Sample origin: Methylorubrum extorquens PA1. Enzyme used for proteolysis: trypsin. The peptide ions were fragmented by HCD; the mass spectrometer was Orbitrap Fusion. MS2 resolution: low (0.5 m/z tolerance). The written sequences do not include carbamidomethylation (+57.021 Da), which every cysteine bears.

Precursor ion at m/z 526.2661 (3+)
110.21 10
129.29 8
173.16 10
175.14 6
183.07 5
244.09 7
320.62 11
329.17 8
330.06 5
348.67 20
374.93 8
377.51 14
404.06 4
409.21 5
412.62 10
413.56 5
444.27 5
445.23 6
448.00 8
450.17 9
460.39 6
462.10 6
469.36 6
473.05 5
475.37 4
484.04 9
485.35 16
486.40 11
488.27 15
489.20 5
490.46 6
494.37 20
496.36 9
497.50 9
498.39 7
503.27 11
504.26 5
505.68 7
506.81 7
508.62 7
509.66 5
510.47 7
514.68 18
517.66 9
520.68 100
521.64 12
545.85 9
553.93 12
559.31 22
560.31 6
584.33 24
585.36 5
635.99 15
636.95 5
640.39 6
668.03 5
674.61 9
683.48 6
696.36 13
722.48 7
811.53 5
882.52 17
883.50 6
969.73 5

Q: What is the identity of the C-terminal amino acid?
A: Arginine, written R.

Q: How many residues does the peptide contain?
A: Length: 14 residues.

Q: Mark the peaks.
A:
  175.14 y1
  503.27 y4
  640.39 y5
  320.62 y5^2
  377.51 y6^2
  882.52 y7
  485.35 y8^2
  553.93 y9^2
  674.61 y12^2
  450.17 y12^3
  348.67 b7^2
  412.62 b8^2
  469.36 b9^2
  520.68 parent-H2O^3
  110.21 imm(H)
  883.50 y7+i

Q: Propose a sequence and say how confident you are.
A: QTGALHSELHQAER
Chance of being right: 0.99

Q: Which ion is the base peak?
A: m/z: 520.68 | Ion: parent-H2O^3 | Description: the whole peptide after loss of water

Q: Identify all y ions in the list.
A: y1, y4, y5, y6, y7, y8, y9 and y12.

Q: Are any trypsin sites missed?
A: There are none.